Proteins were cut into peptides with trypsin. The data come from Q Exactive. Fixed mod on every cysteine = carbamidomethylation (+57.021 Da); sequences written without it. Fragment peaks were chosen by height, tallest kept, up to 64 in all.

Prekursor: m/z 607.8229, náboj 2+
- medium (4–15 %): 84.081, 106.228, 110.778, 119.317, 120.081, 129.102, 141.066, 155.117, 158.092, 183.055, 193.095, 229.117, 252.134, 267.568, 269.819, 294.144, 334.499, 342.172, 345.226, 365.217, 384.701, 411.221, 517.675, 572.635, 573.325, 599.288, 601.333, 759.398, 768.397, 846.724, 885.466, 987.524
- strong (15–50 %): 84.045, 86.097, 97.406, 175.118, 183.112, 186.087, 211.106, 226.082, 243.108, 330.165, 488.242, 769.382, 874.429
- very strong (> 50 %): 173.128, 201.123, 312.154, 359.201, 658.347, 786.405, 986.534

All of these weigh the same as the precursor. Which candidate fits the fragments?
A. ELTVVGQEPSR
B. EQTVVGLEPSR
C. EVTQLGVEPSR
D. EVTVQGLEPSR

D. b and y ions that find a matching peak: 3 for A, 5 for B, 7 for C and 10 for D.

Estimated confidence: 99%
Matched peaks:
175.118 y1
359.201 y3
488.242 y4
601.333 y5
658.347 y6
786.405 y7
885.466 y8
986.534 y9
229.117 b2
330.165 b3
158.092 y1-NH3
342.172 y3-NH3
768.397 y7-H2O
769.382 y7-NH3
384.701 y7-H2O^2
211.106 b2-H2O
312.154 b3-H2O
411.221 b4-H2O
201.123 a2
186.087 internal QG
84.045 immonium E-H2O
86.097 immonium L/I